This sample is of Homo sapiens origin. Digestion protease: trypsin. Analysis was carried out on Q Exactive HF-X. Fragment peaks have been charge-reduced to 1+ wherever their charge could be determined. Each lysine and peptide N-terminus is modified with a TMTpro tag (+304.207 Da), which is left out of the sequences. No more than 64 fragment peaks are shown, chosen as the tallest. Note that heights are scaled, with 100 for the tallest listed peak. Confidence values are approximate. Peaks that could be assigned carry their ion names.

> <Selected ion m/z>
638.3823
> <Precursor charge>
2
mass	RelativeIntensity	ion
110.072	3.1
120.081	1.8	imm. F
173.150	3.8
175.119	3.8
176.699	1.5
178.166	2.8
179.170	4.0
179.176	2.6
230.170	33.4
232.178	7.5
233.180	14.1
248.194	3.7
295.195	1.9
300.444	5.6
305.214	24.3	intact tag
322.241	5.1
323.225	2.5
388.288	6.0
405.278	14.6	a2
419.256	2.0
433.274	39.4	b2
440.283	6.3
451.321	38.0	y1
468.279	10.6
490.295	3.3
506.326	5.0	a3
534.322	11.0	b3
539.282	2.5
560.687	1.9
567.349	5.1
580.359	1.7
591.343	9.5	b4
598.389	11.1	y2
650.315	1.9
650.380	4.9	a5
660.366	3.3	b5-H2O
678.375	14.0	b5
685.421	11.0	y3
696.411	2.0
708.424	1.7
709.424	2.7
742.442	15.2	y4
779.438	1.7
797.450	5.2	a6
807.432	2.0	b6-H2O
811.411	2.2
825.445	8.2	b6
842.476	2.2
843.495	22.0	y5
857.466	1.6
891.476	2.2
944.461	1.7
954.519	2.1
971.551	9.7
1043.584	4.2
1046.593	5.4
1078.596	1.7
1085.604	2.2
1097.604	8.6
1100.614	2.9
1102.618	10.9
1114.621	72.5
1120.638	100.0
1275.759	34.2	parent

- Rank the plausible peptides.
  GATGSFK (confidence 95%)

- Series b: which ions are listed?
  b2, b3, b4, b5 and b6.

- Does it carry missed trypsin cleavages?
  Missed sites: 0.